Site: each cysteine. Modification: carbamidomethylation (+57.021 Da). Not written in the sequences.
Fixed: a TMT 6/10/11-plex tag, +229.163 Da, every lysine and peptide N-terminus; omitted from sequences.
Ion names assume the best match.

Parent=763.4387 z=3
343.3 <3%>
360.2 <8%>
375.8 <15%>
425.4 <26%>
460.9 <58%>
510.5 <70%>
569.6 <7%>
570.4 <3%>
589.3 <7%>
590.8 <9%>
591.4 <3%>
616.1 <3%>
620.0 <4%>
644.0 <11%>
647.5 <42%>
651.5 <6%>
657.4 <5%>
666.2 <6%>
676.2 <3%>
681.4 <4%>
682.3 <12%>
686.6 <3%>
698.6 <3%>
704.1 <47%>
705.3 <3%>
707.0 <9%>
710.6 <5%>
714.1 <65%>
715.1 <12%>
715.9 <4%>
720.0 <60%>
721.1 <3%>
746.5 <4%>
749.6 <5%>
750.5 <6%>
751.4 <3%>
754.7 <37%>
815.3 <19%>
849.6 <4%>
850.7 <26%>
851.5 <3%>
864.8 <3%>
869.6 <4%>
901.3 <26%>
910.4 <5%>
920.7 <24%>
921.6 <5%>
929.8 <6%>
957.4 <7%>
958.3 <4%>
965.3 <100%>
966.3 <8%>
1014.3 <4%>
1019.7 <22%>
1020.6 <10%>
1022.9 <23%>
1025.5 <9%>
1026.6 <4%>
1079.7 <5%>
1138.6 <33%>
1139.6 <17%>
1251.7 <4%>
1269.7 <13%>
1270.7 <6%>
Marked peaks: [(343.3, "b_1+"), (360.2, "y_3+"), (375.8, "b_5++"), (425.4, "b_6++"), (460.9, "b_7++"), (510.5, "b_8++"), (589.3, "y_6+"), (651.5, "b_4+"), (750.5, "b_5+"), (751.4, "b_5+ iso1"), (815.3, "b_14++"), (849.6, "b_6+"), (850.7, "b_15++"), (901.3, "b_16++"), (920.7, "b_7+ or b_17-H2O++"), (929.8, "b_17++"), (965.3, "b_18++"), (1019.7, "b_8+"), (1020.6, "b_8+ iso1"), (1022.9, "b_19++"), (1269.7, "y_13+"), (1270.7, "y_13+ iso1")]
Peptide call: LPPNVVAVPDVVQAATGADIL
Confidence: 90%
Could also be: nothing close
Mods: only the fixed ones | Elemental formula: C101[13C]4H175N24[15N]O31 | Error: -2.1 ppm | Matched intensity: 50% | Bonds covered: 12 of 20 | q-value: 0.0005 | Source protein: Glycerol-3-phosphate dehydrogenase [NAD(+)], cytoplasmic (Gpd1, O35077) | Taxon: Rattus norvegicus | Specificity: one end was not made by the enzyme | Order taken from the database: P2-N4, P9-A14

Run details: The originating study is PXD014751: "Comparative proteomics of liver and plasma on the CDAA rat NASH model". The sample was sourced from Rattus norvegicus. Rats were fed a choline-deficient L-amino acid-defined (CDAA) diet with cholesterol to induce NASH or a choline-supplemented (CSAA) control diet, and liver and plasma were profiled by TMT proteomics at 12 weeks to find fibrosis-predictive plasma biomarkers. Healthy and diseased animals were distributed equally across TMT plexes, and the results were integrated with liver RNA-Seq and histology. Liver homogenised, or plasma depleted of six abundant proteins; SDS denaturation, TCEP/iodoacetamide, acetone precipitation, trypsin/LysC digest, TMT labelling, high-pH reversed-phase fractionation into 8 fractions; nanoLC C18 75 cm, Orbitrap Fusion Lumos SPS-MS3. Conditions of this sample: strain: Han Wistar (RjHan:WI); time: 12 weeks on diet; diet: CDAA and CSAA animals mixed in one TMT plex. Cleavage enzyme: trypsin. Instrument: Orbitrap Fusion Lumos, CID. Fragment tolerance: 0.5 m/z.